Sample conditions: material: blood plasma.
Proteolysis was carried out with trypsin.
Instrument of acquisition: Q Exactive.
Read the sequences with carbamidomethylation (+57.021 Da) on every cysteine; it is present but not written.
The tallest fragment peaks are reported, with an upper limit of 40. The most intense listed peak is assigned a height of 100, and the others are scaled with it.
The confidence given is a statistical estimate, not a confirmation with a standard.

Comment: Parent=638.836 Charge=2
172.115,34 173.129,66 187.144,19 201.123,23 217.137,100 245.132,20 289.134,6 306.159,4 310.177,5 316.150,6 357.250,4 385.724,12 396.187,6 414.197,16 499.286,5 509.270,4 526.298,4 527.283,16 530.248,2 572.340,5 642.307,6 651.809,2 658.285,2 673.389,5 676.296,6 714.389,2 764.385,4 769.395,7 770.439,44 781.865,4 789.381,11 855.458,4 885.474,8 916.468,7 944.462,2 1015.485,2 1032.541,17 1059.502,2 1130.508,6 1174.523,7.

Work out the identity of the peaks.
a2 = 217.137, b2 = 245.132, y3 = 357.250, y7 2+ = 385.724, int. PTSQ = 414.197, int. PTSQL = 527.283, y5 = 572.340, y6 = 673.389, y7 = 770.439, y8 = 885.474, b9-H2O = 1015.485, y9 = 1032.541

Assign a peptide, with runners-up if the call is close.
MIFDPTSQLPK
Chance of being right: 99%
Runners-up: none

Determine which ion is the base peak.
m/z 217.137 represents a2, namely the first 2 residues (MI), charge 1+, minus CO.

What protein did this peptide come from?
Apolipoprotein B-100 (LOC106571178, A0A1S3M854), residues 655 to 665.